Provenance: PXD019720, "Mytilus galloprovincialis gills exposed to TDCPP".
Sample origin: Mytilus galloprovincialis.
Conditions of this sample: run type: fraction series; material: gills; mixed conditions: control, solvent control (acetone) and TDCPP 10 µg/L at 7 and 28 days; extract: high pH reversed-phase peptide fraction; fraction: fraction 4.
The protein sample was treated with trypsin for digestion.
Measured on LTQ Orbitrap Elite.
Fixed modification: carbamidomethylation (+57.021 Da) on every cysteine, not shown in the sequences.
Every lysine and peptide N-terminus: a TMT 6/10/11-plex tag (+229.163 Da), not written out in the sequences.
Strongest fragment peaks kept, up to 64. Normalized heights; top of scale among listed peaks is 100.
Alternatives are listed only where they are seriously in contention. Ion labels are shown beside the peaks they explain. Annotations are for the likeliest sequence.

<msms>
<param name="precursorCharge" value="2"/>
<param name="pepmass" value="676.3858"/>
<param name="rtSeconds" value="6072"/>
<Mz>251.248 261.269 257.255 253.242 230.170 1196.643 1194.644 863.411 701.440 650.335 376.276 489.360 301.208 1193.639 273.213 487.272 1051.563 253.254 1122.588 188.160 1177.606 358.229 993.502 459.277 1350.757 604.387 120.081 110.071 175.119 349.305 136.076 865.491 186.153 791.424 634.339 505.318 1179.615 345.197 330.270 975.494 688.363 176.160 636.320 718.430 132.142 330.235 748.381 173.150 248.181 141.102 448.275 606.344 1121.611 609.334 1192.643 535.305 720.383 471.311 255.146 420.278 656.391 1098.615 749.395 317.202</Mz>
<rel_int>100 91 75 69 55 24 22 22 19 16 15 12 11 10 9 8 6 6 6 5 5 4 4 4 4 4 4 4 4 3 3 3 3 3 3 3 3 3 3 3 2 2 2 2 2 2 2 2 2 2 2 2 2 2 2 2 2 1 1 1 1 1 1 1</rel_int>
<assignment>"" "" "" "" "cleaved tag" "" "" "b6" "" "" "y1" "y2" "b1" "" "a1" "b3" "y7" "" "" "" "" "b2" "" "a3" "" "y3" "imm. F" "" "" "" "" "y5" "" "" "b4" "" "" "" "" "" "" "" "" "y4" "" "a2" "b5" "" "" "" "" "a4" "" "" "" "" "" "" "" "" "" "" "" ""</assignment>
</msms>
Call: AGEFNDLK
Match confidence: 99%
Formula: C55[13C]8H100N12[15N]2O18 | Mass error: +1.6 ppm | Protein: 2,4-dienoyl-CoA reductase, mitochondrial (MGAL_10B013943, A0A8B6F3D1) | Location: 86-93 | Organism: Mytilus galloprovincialis | Neutral mass: 1350.757 Da | Residues whose order the peaks leave open: none